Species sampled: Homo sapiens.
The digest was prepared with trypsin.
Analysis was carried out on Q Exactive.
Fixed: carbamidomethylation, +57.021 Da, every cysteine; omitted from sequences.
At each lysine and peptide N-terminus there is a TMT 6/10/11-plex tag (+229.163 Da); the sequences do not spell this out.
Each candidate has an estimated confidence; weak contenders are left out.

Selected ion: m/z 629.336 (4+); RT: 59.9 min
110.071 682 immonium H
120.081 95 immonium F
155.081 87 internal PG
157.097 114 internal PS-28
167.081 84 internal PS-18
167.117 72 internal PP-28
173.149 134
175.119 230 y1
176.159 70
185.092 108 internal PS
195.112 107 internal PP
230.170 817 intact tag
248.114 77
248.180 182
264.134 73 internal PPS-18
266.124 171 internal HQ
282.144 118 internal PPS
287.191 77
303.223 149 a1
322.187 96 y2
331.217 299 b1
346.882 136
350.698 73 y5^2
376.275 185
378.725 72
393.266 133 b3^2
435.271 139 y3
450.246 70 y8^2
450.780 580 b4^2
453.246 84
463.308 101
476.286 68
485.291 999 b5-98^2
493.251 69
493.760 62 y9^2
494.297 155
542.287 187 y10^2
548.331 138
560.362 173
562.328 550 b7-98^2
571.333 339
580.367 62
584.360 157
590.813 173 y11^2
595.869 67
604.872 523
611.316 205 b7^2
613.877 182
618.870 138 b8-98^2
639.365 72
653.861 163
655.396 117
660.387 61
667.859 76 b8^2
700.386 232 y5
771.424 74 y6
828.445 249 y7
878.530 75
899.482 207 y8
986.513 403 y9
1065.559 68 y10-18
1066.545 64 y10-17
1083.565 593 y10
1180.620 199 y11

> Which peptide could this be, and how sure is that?
1. TPKDS(+79.97)PGIPPSAGAHQLFR	0.99